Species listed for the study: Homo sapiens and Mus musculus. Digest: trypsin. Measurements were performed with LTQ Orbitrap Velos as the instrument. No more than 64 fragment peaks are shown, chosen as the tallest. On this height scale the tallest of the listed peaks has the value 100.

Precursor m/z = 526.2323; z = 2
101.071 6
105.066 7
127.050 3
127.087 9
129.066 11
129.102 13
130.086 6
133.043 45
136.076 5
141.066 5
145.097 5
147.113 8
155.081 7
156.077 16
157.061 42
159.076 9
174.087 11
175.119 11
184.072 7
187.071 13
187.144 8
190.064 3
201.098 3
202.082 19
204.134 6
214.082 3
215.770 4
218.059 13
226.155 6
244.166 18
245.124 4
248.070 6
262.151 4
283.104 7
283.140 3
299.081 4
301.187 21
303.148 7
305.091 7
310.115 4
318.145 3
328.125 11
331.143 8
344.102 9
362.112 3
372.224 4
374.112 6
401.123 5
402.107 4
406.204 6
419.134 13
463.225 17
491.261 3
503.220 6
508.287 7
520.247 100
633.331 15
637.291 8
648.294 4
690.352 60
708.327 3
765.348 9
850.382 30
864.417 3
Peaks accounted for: 175.119 is y1 +R | 262.151 is y2 +S | 406.204 is y4 +GS | 463.225 is y5 +G | 520.247 is y6 +G | 633.331 is y7 +I | 690.352 is y8 +G | 850.382 is y9 +C[Carbamidomethyl] | 202.082 is b2 +[Carbamidomethyl]-GS | 362.112 is b3 +C[Carbamidomethyl] | 419.134 is b4 +G | 245.124 is y2-17 | 503.220 is y6-17 | 184.072 is b2-18 | 344.102 is b3-18 | 401.123 is b4-18 | 174.087 is a2 | 190.064 is internal C[Carbamidomethyl]G-28 | 218.059 is internal C[Carbamidomethyl]G | 248.070 is internal SC[Carbamidomethyl] | 305.091 is internal SC[Carbamidomethyl]G | 331.143 is internal C[Carbamidomethyl]GI | 133.043 is imm C(cam)
First choice: [Carbamidomethyl]-GSC[Carbamidomethyl]GIGGGSSR
P(correct): 0.70